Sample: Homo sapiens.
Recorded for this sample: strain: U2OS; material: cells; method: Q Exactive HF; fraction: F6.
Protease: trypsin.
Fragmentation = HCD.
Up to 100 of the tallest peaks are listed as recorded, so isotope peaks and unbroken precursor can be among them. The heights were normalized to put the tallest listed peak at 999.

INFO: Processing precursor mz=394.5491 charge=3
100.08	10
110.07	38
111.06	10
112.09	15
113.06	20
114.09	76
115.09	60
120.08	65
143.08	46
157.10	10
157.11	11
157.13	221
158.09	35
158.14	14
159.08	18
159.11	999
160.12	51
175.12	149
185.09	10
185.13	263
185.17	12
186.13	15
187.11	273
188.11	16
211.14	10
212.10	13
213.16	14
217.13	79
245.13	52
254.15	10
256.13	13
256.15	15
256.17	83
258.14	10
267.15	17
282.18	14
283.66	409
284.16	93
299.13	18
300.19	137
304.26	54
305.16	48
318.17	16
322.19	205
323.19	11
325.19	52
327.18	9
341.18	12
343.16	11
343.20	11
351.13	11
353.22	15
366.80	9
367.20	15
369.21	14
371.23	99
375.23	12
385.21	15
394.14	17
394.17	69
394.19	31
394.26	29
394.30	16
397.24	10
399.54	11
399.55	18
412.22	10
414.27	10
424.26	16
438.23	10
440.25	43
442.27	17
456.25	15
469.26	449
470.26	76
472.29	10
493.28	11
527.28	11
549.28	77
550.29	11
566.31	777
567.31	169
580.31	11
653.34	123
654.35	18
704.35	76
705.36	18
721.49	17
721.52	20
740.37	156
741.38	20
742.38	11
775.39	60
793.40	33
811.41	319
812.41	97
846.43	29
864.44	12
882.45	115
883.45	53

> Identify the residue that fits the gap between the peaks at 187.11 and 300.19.
Difference 113.08, in line with leucine or isoleucine (L/I) (residue mass 113.08).

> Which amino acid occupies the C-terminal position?
Arginine [R].

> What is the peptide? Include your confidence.
SVLAASSPFFR
Match confidence: very high
Not ruled out: n/a

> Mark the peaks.
175.12 -> y1, 322.19 -> y2, 469.26 -> y3, 566.31 -> y4, 283.66 -> y4++, 653.34 -> y5, 327.18 -> y5++, 740.37 -> y6, 811.41 -> y7, 882.45 -> y8, 187.11 -> b2, 300.19 -> b3, 371.23 -> b4, 442.27 -> b5, 157.11 -> y1-H2O, 158.09 -> y1-NH3, 305.16 -> y2-NH3, 549.28 -> y4-NH3, 318.17 -> y5-H2O++, 793.40 -> y7-H2O, 864.44 -> y8-H2O, 282.18 -> b3-H2O, 353.22 -> b4-H2O, 424.26 -> b5-H2O, 159.11 -> a2, 414.27 -> a5, 115.09 -> internal AA-CO, 143.08 -> internal AA, 157.10 -> internal SP-CO, 157.13 -> internal LA-CO, 159.08 -> internal AS, 185.09 -> internal SP, 185.13 -> internal LA, 185.17 -> internal VL-CO, 213.16 -> internal VL, 217.13 -> internal PF-CO, 245.13 -> internal PF, 256.17 -> internal LAA, 343.16 -> internal ASSP, 343.20 -> internal LAAS, 112.09 -> R-NH3 immonium, 120.08 -> F immonium, 158.14 -> internal LA-CO isotope, 160.12 -> a2 isotope, 186.13 -> internal LA isotope, 188.11 -> b2 isotope, 284.16 -> y4++ isotope, 323.19 -> y2 isotope, 470.26 -> y3 isotope, 550.29 -> y4-NH3 isotope, 567.31 -> y4 isotope, 654.35 -> y5 isotope, 741.38 -> y6 isotope, 742.38 -> y6 2nd isotope, 812.41 -> y7 isotope, 883.45 -> y8 isotope

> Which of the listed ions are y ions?
y1, y2, y3, y4, y5, y6, y7 and y8.

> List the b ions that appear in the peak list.
b2, b3, b4 and b5.